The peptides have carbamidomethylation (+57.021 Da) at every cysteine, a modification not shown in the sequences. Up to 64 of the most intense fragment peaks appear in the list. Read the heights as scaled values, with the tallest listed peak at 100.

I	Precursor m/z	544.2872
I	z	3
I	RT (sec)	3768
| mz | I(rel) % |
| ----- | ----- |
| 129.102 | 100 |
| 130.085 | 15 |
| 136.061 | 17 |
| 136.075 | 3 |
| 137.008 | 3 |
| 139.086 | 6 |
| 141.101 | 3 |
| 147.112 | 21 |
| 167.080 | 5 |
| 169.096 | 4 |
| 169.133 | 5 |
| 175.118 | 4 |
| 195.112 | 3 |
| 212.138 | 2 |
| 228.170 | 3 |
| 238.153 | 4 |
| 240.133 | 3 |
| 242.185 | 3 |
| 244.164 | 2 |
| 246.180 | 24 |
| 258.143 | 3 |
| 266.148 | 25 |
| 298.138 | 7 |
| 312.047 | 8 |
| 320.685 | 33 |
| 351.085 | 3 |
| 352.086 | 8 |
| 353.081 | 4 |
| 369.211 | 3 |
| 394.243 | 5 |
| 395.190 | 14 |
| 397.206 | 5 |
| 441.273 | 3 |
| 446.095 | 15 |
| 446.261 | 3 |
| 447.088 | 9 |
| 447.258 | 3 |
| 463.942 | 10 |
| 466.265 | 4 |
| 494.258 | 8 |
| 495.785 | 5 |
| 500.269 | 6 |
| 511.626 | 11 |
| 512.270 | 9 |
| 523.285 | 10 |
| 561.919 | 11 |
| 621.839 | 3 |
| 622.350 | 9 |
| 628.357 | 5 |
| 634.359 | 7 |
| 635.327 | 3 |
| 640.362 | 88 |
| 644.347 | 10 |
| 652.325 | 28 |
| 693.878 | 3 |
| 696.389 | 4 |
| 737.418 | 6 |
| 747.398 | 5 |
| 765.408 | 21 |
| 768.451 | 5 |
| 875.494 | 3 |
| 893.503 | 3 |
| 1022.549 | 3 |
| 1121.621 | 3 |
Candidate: S[+79.9663]PVKEEIKPPAEVK, confident, 99%
Mods: phosphorylation on S1
Cleavages seen: 7 of 13
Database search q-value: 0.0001
Taxon: Rattus norvegicus
Neutral mass: 1629.840 Da
Annotation: 129.10 -> y1-H2O+, 130.09 -> y1-NH3+, 141.10 -> internal PA-CO, 147.11 -> y1+, 167.08 -> b2-H3PO4+, 169.10 -> internal PA, 195.11 -> internal PP, 228.17 -> y2-H2O+, 240.13 -> internal KE-H2O, 242.19 -> internal IK, 246.18 -> y2+, 258.14 -> internal KE, 266.15 -> b3-H3PO4+, 298.14 -> internal PAE, 320.69 -> y6++, 394.24 -> b4-H3PO4+, 395.19 -> internal PPAE, 397.21 -> internal PAEV, 441.27 -> y8++, 446.26 -> y4+, 447.26 -> b8-H3PO4++, 494.26 -> internal PPAEV, 495.79 -> b9-H3PO4++, 500.27 -> internal KEEI, 511.63 -> parent-H3PO4+++, 523.29 -> b5-H3PO4+, 622.35 -> y6-H2O+, 634.36 -> y11++, 640.36 -> y6+, 644.35 -> b12-H3PO4++, 652.33 -> b6-H3PO4+, 693.88 -> b13-H3PO4++, 696.39 -> internal PVKEEI, 765.41 -> b7-H3PO4+, 768.45 -> y7+, 893.50 -> b8-H3PO4+, 1121.62 -> y10-H2O+

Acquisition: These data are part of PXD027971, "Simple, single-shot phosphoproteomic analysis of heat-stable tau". The study covers Macaca mulatta and Rattus norvegicus. Digested with trypsin. The experiment used Q Exactive as its mass spectrometer.